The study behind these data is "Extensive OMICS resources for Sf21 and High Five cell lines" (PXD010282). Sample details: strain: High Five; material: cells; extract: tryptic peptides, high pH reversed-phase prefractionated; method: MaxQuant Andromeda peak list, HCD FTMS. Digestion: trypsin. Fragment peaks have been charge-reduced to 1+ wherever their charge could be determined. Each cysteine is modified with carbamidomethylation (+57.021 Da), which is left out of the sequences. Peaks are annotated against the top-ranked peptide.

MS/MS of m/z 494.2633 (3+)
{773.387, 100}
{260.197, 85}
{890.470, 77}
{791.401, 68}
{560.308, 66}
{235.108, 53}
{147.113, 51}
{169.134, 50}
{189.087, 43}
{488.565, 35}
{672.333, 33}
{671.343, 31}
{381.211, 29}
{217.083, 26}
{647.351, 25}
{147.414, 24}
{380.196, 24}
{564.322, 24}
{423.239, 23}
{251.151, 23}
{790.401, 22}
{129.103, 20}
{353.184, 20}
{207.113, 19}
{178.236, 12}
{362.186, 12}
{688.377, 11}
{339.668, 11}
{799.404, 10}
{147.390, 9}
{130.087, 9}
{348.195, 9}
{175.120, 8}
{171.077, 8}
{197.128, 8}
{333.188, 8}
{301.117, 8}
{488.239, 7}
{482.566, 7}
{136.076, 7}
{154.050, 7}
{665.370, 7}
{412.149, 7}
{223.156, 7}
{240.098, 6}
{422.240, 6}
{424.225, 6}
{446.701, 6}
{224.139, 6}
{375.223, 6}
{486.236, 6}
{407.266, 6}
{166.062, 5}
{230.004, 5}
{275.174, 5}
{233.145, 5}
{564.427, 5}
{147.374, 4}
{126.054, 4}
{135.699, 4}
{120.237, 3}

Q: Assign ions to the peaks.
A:
ion	m/z
y1-H2O	129.103
y1-NH3	130.087
y1	147.113
a2	223.156
b2-H2O	233.145
b2	251.151
y2	260.197
int GQD	301.117
b6^2	333.188
b3-H2O	362.186
y3	375.223
b3	380.196
y9-NH3^2	486.236
y5	560.308
b5	564.322
b6-H2O	647.351
b6	665.370
y6-NH3	671.343
y6	688.377
y7-NH3	799.404

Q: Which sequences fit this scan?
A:
1) LHELATQQGQDLK | confident

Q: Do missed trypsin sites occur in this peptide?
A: No, none.

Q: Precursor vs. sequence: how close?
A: Computed m/z 494.2633, giving -0.1 ppm error.